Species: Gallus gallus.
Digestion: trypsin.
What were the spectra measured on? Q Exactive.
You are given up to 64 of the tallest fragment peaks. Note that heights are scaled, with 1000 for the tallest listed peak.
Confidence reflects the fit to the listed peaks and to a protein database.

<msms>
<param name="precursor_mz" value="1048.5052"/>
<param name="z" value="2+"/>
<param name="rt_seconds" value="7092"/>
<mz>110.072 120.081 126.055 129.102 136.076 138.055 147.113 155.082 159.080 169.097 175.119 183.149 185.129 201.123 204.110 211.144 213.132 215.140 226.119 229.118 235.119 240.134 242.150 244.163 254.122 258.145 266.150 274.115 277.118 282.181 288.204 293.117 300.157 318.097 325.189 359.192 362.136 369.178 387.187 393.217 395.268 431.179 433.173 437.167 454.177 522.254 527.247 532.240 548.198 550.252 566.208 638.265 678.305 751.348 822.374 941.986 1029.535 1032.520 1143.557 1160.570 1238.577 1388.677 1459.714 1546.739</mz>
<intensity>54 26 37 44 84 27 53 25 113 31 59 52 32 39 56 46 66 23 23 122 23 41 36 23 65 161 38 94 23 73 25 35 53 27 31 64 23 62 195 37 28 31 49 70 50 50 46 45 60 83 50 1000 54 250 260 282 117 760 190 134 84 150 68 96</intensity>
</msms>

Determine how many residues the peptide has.
The peptide is 20 residues long.

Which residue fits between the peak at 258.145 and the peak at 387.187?
The distance between the peaks is 129.042, which fits the residue mass of glutamate (E), 129.043.

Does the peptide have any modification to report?
Yes, the peptide carries methylthio (MMTS) blocking on C18.

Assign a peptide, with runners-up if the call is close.
1. SAVEYSADIQPIALPSSC[+45.9877]AK (secure, 99%)

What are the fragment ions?
| m/z | ion |
|---|---|
| 638.265 | y(6) |
| 1032.520 | y(10) |
| 822.374 | y(8) |
| 751.348 | y(7) |
| 387.187 | b(4) |
| 1143.557 | y(11)-NH3 |
| 258.145 | b(3) |
| 1388.677 | y(13) |
| 1160.570 | y(11) |
| 229.118 | int. VE |
| 1546.739 | y(15) |
| 136.076 | imm. Y |
| 550.252 | b(5) |
| 282.181 | int. PIA |
| 437.167 | int. YSAD |
| 1459.714 | y(14) |
| 359.192 | a(4) |
| 369.178 | b(4)-H2O |
| 300.157 | int. AVE |
| 147.113 | y(1) |
| 183.149 | int. PI-CO |
| 522.254 | a(5) |
| 454.177 | y(4) |
| 211.144 | int. PI |
| 532.240 | b(5)-H2O |
| 129.102 | y(1)-H2O |
| 240.134 | b(3)-H2O |
| 201.123 | y(2)-NH3 |
| 242.150 | int. IQ |
| 185.129 | int. IA |
| 226.119 | int. QP |

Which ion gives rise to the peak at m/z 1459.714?
At m/z 1459.714 the ion is y(14), which denotes the last 14 residues (ADIQPIALPSSCAK), charge 1+.

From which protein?
Trypsin II-P29 (Q90629), residues 117 to 136; number of other genes with the same peptide: 3.

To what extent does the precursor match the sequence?
Theoretical m/z 1048.5056; mass error -0.3 ppm.

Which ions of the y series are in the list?
y1, y4, y6, y7, y8, y10, y11, y13, y14 and y15.